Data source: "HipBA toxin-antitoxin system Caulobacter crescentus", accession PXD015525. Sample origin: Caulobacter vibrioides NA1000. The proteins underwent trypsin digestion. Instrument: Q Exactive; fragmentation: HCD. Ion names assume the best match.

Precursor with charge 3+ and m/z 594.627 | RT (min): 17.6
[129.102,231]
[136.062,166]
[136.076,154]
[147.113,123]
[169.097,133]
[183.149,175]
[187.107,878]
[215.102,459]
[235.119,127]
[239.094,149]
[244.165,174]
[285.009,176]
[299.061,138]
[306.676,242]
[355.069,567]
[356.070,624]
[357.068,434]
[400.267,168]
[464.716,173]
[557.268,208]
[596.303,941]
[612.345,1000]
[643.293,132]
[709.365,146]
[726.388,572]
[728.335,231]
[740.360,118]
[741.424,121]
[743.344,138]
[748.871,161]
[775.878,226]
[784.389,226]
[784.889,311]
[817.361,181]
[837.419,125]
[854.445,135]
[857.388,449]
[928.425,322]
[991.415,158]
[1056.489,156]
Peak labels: 129.102 = y1-H2O, 147.113 = y1, 187.107 = a2, 215.102 = b2, 244.165 = y2, 306.676 = y5^2, 400.267 = y3, 464.716 = b8^2, 557.268 = b5, 612.345 = y5, 709.365 = y6-NH3, 726.388 = y6, 740.360 = y12-NH3^2, 743.344 = b6, 748.871 = y12^2, 775.878 = y13-NH3^2, 784.389 = y13^2, 784.889 = y13^2 isotope, 837.419 = y7-NH3, 854.445 = y7, 857.388 = b7, 928.425 = b8, 1056.489 = b9
Best candidate: [Formyl]-SVADRWNAQNPDRPK [moderate] / S[Formyl]VADRWNAQNPDRPK [very low]
Protein's organism: Caulobacter vibrioides